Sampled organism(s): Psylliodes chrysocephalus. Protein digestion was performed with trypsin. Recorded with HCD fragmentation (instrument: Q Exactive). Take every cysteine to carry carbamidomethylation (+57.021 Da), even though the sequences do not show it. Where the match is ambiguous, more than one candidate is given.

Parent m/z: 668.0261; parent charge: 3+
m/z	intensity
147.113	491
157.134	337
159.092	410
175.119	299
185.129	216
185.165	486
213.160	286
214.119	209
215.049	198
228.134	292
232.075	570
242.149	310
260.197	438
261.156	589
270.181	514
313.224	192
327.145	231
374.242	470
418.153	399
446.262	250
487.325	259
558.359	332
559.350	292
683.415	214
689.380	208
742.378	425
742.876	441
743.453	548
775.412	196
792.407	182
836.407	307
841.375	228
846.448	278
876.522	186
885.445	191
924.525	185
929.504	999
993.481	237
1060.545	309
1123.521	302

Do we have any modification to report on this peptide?
Nope.

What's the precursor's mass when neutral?
2001.056 Da, from (m/z − 1.00728) × 3.

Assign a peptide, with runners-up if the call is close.
1) LGVISNVSATMGEGQALLNK, very high, 99%

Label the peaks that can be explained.
y9 929.504
y2 261.156
b3 270.181
y1 147.113
y3 374.242
y5 558.359
y10 1060.545
y4 487.325
b7 683.415
b10-H2O 924.525
Probably mixed in: ALGVM(+15.99)ASLVWDR, 2+, precursor 667.35. Ions: y1 175.119, b2 185.129, b3 242.149, y6 775.412, y7 846.448, y8 993.481